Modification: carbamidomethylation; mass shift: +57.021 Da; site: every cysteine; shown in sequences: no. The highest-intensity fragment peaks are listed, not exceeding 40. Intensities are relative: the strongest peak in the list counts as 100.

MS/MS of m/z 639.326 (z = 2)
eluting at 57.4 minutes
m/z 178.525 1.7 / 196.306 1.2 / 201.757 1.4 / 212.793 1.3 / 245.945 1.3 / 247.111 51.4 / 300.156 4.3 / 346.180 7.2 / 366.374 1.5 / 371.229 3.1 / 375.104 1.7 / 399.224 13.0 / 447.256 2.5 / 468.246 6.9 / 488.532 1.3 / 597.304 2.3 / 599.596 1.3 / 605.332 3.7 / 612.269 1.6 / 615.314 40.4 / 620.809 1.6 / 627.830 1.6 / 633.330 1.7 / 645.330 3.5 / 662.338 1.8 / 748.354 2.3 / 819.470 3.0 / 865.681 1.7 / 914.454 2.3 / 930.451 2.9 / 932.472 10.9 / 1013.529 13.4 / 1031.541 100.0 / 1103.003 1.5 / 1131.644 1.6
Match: FSIEGVDALVPM (confidence 85%)
Mods: none
Formula: C58H92N12O18S
Bond coverage: 5 of 11
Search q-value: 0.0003
Termini: one end was not made by the enzyme
Matched peaks:
m/z 247.111: y2
m/z 346.180: y3
m/z 645.330: y6
m/z 930.451: y9
m/z 633.330: b6
m/z 748.354: b7
m/z 932.472: b9
m/z 1031.541: b10
m/z 615.314: b6-H2O
m/z 914.454: b9-H2O
m/z 1013.529: b10-H2O
m/z 605.332: a6
m/z 300.156: IEG internal
m/z 399.224: IEGV internal

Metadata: Organism(s): Staphylococcus aureus. Experimental condition: strain: USA300 JE2; material: cells; medium: tryptic soy agar with 100 mM MgCl2; time: 24 h growth; extract: streptavidin enrichment of probe-labelled proteins. The proteins were cleaved with trypsin. Fragmentation was carried out by CID, with LTQ Orbitrap as the instrument.